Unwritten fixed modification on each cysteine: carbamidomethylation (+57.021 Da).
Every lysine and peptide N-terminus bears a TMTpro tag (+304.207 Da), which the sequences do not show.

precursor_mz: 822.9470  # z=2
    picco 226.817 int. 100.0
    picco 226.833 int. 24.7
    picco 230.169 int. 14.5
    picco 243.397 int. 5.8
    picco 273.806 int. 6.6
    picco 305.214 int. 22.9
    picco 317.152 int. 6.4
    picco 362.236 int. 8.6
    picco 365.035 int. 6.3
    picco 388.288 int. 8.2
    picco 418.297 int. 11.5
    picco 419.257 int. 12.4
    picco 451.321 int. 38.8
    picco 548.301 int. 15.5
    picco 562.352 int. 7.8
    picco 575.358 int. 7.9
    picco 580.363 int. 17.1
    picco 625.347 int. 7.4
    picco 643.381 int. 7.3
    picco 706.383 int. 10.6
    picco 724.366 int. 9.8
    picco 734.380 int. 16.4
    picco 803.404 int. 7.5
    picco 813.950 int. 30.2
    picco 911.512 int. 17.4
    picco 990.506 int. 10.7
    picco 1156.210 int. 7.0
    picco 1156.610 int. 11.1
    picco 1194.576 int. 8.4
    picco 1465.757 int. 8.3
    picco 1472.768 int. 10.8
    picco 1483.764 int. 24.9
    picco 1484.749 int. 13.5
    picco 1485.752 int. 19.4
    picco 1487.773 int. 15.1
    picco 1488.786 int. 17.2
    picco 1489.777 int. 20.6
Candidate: GGEWSPFEK - 0.99
Modifications: only the fixed ones
Monoisotopic mass: 1643.8805 Da
Error: -0.6 ppm
Protein's organism: Bdellovibrio bacteriovorus
Precursor neutral mass: 1643.879 Da
Annotation: tag ion = 305.214; b1 = 362.236; b2 = 419.257; y1 = 451.321; b3 = 548.301; y2-H2O = 562.352; y2 = 580.363; a4 = 706.383; b4 = 734.380; b5-H2O = 803.404; parent-H2O++ = 813.950; y5 = 911.512; b8 = 1194.576

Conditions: The sample under study is from Bdellovibrio bacteriovorus HD100. Recorded for this sample: strain: HD100 and K-12 MG1655; material: cell pellet; genotype: wild type; medium: Ca/HEPES buffer. The digesting enzyme was trypsin. The instrument in this experiment was Orbitrap Fusion Lumos.